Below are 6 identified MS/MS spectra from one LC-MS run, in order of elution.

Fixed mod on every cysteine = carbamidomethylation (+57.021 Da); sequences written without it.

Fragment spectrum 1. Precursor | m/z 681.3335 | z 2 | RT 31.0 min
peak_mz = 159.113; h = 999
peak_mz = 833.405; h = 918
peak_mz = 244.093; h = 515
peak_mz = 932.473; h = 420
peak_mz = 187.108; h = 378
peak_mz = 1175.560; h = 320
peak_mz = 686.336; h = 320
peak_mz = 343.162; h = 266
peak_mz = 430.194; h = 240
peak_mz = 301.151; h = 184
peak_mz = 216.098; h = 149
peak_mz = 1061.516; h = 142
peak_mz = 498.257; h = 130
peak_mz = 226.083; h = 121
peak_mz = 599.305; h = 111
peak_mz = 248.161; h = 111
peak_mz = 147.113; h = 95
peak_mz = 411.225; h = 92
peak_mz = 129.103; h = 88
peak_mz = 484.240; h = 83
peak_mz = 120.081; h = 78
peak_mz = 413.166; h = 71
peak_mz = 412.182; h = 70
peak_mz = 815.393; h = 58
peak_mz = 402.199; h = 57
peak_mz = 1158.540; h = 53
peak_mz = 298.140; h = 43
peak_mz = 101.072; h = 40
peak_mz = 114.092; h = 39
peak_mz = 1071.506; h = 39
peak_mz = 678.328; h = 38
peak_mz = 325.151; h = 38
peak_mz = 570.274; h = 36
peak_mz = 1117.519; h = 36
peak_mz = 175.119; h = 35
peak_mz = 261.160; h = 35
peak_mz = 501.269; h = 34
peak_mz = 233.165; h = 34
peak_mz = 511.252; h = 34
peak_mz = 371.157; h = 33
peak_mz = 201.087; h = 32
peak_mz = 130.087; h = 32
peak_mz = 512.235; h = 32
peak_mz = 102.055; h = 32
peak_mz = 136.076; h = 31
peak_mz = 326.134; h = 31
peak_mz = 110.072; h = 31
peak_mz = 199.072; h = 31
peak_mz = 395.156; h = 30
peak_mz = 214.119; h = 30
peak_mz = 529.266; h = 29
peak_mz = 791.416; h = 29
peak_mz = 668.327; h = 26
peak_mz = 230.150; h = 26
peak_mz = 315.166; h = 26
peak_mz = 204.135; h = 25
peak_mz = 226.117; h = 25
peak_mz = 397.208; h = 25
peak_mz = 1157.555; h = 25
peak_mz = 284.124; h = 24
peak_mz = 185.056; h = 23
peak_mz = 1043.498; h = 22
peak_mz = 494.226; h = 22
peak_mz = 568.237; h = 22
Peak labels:
m/z 102.055: imm. E
m/z 120.081: imm. F
m/z 129.103: y1-H2O+
m/z 130.087: y1-NH3+
m/z 136.076: imm. Y
m/z 147.113: y1+
m/z 159.113: a2+
m/z 187.108: b2+
m/z 214.119: VN internal
m/z 216.098: NE-CO internal
m/z 226.083: NE-H2O internal
m/z 230.150: y2-H2O+
m/z 244.093: NE internal
m/z 248.161: y2+
m/z 284.124: b3-NH3+
m/z 301.151: b3+
m/z 325.151: VNE-H2O internal
m/z 343.162: VNE internal
m/z 402.199: a4+
m/z 411.225: y3+
m/z 412.182: b4-H2O+
m/z 413.166: b4-NH3+
m/z 430.194: b4+
m/z 498.257: y4+
m/z 501.269: a5+
m/z 511.252: b5-H2O+
m/z 512.235: b5-NH3+
m/z 529.266: b5+
m/z 599.305: y5+
m/z 668.327: y6-H2O+
m/z 686.336: y6+
m/z 815.393: y7-H2O+
m/z 833.405: y7+
m/z 932.473: y8+
m/z 1043.498: y9-H2O+
m/z 1061.516: y9+
m/z 1157.555: y10-H2O+
m/z 1158.540: y10-NH3+
m/z 1175.560: y10+
ID: SVNEVFSTSYTK
Reliability: 0.99
Mods: none
Monoisotopic mass: 1360.6511 Da
Cleavages seen: 10 of 11
Order not fixed by the main ion series: S1-V2

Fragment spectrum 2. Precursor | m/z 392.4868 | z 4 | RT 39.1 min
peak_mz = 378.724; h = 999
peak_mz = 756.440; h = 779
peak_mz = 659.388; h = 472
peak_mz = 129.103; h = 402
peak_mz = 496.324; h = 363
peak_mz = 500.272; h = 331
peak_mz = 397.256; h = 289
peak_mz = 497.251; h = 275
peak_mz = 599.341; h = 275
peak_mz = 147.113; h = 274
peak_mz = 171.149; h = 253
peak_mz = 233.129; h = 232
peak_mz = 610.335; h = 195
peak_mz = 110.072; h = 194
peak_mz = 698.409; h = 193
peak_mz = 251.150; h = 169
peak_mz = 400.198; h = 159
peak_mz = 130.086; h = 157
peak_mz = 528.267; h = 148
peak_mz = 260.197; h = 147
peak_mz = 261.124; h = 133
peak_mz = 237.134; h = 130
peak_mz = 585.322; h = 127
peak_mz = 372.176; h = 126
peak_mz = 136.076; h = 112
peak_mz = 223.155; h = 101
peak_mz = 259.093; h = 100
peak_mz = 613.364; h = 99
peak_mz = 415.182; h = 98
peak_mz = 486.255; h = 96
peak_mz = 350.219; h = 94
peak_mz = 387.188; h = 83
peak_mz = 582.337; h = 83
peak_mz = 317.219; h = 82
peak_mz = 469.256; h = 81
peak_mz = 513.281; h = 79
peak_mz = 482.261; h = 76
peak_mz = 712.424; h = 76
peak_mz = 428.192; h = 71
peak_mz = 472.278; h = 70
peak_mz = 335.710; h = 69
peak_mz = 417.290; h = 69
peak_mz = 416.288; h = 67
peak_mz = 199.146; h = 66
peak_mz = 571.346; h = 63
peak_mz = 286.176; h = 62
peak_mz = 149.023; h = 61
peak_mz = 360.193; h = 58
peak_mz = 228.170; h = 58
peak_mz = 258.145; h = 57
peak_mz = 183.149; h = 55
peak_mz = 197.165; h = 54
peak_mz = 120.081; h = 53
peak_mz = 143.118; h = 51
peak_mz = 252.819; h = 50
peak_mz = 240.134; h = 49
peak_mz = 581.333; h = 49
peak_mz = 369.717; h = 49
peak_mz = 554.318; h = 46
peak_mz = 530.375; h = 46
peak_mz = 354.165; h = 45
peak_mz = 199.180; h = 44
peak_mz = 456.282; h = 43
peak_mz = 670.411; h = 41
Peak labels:
m/z 110.072: imm. H
m/z 129.103: y1-H2O+
m/z 130.086: y1-NH3+
m/z 136.076: imm. Y
m/z 147.113: y1+
m/z 171.149: a2+
m/z 199.146: b2+
m/z 223.155: HI-CO internal
m/z 228.170: VK internal
m/z 233.129: PY-CO internal
m/z 237.134: VH internal
m/z 240.134: KE-H2O internal
m/z 251.150: HI internal
m/z 252.819: y6+++
m/z 258.145: KE internal
m/z 259.093: EE internal
m/z 260.197: y2+
m/z 261.124: PY internal
m/z 350.219: VHI internal
m/z 354.165: EEL-H2O internal
m/z 360.193: PYV internal
m/z 372.176: EEL internal
m/z 378.724: y6++
m/z 387.188: KEE internal
m/z 397.256: y3+
m/z 400.198: YVH internal
m/z 456.282: b4+
m/z 486.255: VKEE internal
m/z 496.324: y4+
m/z 497.251: PYVH internal
m/z 500.272: KEEL internal
m/z 513.281: YVHI internal
m/z 585.322: b5+
m/z 610.335: PYVHI internal
m/z 659.388: y5+
m/z 670.411: a6+
m/z 698.409: b6+
m/z 756.440: y6+
ID: VVKEELLPYVHIK
Reliability: 0.99
Mods: none
Monoisotopic mass: 1565.9181 Da
Cleavages seen: 10 of 12
Order not fixed by the main ion series: K3-E4

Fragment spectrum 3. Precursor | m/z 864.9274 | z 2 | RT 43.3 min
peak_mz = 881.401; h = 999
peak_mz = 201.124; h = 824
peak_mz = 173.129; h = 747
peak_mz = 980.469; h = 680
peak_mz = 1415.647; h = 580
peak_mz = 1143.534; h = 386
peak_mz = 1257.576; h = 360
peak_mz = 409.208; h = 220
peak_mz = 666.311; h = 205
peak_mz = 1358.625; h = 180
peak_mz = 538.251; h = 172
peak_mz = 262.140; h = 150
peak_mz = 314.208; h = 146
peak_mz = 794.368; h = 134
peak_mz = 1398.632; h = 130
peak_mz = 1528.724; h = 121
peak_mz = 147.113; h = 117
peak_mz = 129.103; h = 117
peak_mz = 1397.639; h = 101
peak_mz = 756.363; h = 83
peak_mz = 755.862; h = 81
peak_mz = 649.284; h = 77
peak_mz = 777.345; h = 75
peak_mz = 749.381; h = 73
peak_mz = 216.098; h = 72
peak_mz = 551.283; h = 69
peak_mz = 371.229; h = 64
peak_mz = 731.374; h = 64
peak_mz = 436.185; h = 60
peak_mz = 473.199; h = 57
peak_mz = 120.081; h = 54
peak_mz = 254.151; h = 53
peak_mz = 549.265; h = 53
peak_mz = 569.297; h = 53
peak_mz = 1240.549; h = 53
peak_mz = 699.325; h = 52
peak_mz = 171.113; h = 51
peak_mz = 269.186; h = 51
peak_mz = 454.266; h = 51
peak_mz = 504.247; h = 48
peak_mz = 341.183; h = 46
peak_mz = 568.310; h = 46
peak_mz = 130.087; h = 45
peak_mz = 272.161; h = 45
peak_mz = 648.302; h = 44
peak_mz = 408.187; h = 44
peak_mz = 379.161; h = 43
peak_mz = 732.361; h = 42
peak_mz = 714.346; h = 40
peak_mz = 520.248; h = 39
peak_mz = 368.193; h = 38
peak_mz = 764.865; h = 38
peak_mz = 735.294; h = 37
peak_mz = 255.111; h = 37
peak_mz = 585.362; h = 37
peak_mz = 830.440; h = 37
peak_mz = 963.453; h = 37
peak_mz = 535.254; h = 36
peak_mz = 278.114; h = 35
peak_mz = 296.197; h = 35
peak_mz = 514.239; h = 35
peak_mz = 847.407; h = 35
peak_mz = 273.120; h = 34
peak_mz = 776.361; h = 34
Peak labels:
m/z 120.081: imm. F
m/z 129.103: y1-H2O+
m/z 130.087: y1-NH3+
m/z 147.113: y1+
m/z 171.113: LG internal
m/z 173.129: a2+
m/z 201.124: b2+
m/z 216.098: TN internal
m/z 254.151: LGT-H2O internal
m/z 255.111: GTN-H2O internal
m/z 262.140: y2+
m/z 272.161: LGT internal
m/z 273.120: GTN internal
m/z 278.114: NY internal
m/z 296.197: b3-H2O+
m/z 314.208: b3+
m/z 371.229: b4+
m/z 379.161: TNY internal
m/z 409.208: y3+
m/z 436.185: GTNY internal
m/z 454.266: b5-H2O+
m/z 473.199: SQQE internal
m/z 520.248: y4-H2O+
m/z 538.251: y4+
m/z 568.310: b6-H2O+
m/z 569.297: b6-NH3+
m/z 648.302: y5-H2O+
m/z 649.284: y5-NH3+
m/z 666.311: y5+
m/z 699.325: y12-H2O++
m/z 731.374: b7-H2O+
m/z 732.361: b7-NH3+
m/z 749.381: b7+
m/z 755.862: y13-H2O++
m/z 756.363: y13-H2O++ M+1
m/z 764.865: y13++
m/z 776.361: y6-H2O+
m/z 777.345: y6-NH3+
m/z 794.368: y6+
m/z 830.440: b8-H2O+
m/z 881.401: y7+
m/z 980.469: y8+
m/z 1143.534: y9+
m/z 1240.549: y10-NH3+
m/z 1257.576: y10+
m/z 1358.625: y11+
m/z 1397.639: y12-H2O+
m/z 1398.632: y12-H2O+ M+1
m/z 1415.647: y12+
m/z 1528.724: y13+
ID: SLLGTNYVSQQEFDK
Reliability: 0.99
Mods: none
Monoisotopic mass: 1727.8366 Da
Cleavages seen: 13 of 14
Order not fixed by the main ion series: S1-L2

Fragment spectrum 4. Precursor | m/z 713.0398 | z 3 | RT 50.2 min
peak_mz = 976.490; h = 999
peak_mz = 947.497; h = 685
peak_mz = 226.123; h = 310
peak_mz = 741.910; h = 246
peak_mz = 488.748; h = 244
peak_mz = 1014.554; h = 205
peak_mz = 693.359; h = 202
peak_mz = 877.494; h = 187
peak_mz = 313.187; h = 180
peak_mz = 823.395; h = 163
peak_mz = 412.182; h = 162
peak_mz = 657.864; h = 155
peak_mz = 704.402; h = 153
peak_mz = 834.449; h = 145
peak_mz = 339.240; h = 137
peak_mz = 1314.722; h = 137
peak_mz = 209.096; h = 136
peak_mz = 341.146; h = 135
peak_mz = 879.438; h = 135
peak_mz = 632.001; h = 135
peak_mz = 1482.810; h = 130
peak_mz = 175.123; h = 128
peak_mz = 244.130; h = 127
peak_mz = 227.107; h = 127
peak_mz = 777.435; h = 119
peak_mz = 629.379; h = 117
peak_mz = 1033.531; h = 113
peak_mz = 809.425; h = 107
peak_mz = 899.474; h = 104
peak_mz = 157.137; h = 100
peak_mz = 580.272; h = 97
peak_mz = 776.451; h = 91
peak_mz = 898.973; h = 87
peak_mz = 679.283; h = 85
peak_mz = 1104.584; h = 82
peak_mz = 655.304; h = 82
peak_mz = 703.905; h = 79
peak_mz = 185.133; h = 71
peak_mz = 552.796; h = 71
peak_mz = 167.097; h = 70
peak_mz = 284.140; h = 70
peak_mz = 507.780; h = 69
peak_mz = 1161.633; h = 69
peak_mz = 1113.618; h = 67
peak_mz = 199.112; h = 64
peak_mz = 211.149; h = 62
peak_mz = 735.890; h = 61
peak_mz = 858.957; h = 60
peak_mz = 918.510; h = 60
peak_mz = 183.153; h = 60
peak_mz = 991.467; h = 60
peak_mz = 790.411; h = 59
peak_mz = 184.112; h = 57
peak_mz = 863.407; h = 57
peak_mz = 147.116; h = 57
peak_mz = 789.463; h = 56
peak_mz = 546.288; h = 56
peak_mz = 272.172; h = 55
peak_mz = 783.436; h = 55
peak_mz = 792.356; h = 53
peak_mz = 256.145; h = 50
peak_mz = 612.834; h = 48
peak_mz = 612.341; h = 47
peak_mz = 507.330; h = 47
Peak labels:
m/z 183.153: PL-CO internal
m/z 199.112: PE-CO internal
m/z 209.096: PE-H2O internal
m/z 211.149: PL internal
m/z 227.107: PE internal
m/z 244.130: b2+
m/z 256.145: PW-CO internal
m/z 284.140: PW internal
m/z 313.187: a3+
m/z 339.240: PLK internal
m/z 341.146: PEN internal
m/z 412.182: PENA internal
m/z 488.748: y7++
m/z 507.330: PAPLK internal
m/z 546.288: y4+
m/z 552.796: y8++
m/z 580.272: PENAPA internal
m/z 632.001: y16+++
m/z 655.304: b6+
m/z 657.864: y10++
m/z 693.359: y5+
m/z 741.910: y12++
m/z 777.435: y13++
m/z 823.395: b8+
m/z 834.449: y14++
m/z 879.438: y6+
m/z 898.973: y15++
m/z 899.474: y15++ M+1
m/z 947.497: y16++
m/z 976.490: y7+
m/z 1033.531: b10+
m/z 1104.584: y8+
m/z 1161.633: b11+
m/z 1314.722: y10+
m/z 1482.810: y12+
ID: DKPENAPAPLKPWFELER
Reliability: 0.99
Mods: none
Monoisotopic mass: 2136.1004 Da
Cleavages seen: 11 of 17
Order not fixed by the main ion series: D1-K2, P7-A8, P9-L10, E15-R18

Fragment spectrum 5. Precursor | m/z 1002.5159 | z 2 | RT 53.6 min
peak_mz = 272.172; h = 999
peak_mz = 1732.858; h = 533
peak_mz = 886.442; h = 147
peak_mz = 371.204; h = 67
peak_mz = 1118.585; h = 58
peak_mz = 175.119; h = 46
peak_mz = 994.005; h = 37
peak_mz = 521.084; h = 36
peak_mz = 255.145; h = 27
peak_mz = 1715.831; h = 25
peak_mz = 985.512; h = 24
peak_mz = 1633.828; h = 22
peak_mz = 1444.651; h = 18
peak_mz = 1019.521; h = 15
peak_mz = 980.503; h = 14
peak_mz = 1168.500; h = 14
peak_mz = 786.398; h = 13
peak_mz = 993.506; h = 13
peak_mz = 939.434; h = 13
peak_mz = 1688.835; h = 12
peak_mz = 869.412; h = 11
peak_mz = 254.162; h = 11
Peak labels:
m/z 175.119: y1+
m/z 254.162: y2-H2O+
m/z 255.145: y2-NH3+
m/z 272.172: y2+
m/z 371.204: b3+
m/z 869.412: b7-NH3+
m/z 886.442: b7+
m/z 985.512: b8+
m/z 993.506: parent-H2O++
m/z 994.005: parent-NH3++
m/z 1019.521: y9+
m/z 1118.585: y10+
m/z 1633.828: y14+
m/z 1715.831: b15-NH3+
m/z 1732.858: b15+
ID: RVDIWTDVPGIYTTDPR
Reliability: 0.90
Mods: none
Monoisotopic mass: 2003.0112 Da
Cleavages seen: 5 of 16
Order not fixed by the main ion series: R1-D3, I4-D7, P9-D15

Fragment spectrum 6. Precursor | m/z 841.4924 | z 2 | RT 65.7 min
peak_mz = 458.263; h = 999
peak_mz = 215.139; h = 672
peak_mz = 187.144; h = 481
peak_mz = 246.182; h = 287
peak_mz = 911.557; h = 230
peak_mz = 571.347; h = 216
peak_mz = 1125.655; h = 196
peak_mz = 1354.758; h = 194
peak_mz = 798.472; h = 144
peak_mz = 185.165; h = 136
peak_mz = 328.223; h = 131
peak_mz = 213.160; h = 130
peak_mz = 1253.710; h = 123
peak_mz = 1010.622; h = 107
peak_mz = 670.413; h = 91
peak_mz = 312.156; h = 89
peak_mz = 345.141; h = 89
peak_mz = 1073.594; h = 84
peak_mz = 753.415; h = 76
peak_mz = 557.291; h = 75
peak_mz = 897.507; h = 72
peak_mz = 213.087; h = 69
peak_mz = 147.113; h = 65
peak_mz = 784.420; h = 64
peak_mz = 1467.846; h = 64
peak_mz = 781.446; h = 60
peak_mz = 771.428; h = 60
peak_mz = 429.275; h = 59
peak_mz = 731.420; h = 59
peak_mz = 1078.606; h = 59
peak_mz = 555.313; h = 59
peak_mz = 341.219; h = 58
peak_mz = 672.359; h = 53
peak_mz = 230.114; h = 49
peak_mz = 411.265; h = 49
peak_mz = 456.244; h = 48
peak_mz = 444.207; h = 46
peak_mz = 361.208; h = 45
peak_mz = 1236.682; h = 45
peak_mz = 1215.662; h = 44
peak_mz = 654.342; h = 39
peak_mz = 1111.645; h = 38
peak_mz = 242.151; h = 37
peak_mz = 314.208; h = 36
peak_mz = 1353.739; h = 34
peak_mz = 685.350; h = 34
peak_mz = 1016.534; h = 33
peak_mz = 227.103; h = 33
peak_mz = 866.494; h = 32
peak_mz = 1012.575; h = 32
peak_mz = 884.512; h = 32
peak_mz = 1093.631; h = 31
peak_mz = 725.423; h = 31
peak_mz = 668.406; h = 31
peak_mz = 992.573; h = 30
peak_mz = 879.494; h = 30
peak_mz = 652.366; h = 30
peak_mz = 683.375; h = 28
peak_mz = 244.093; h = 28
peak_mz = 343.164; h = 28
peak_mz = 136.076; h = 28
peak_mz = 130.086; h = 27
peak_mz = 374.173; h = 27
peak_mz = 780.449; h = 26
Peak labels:
m/z 130.086: y1-NH3+
m/z 147.113: y1+
m/z 185.165: VI-CO internal
m/z 187.144: a2+
m/z 213.087: PD internal
m/z 213.160: VI internal
m/z 215.139: b2+
m/z 230.114: TQ internal
m/z 242.151: IQ internal
m/z 244.093: QD internal
m/z 246.182: y2+
m/z 312.156: PDV internal
m/z 328.223: b3+
m/z 341.219: VIQ internal
m/z 343.164: QDV internal
m/z 345.141: TQD internal
m/z 361.208: y3+
m/z 411.265: b4-H2O+
m/z 429.275: b4+
m/z 444.207: TQDV internal
m/z 456.244: QDVI internal
m/z 458.263: y4+
m/z 571.347: y5+
m/z 654.342: b6-H2O+
m/z 670.413: y6+
m/z 672.359: b6+
m/z 725.423: y13-H2O++
m/z 753.415: b7-H2O+
m/z 771.428: b7+
m/z 781.446: y7-NH3+
m/z 798.472: y7+
m/z 866.494: b8-H2O+
m/z 884.512: b8+
m/z 911.557: y8+
m/z 1010.622: y9+
m/z 1012.575: b9+
m/z 1093.631: b10-H2O+
m/z 1111.645: b10+
m/z 1125.655: y10+
m/z 1236.682: y11-NH3+
m/z 1253.710: y11+
m/z 1354.758: y12+
m/z 1467.846: y13+
ID: TLLTQDVIQVIPDVK
Reliability: 0.99
Mods: none
Monoisotopic mass: 1680.9662 Da
Cleavages seen: 13 of 14
Order not fixed by the main ion series: T1-L2

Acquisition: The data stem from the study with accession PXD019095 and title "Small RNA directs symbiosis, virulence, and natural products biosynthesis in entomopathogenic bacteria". The sample material stems from Photorhabdus laumondii. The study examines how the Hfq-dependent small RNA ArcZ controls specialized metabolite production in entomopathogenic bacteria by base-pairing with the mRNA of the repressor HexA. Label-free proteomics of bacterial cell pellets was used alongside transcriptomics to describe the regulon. The protein sample was treated with trypsin for digestion. The instrument in this experiment was Q Exactive.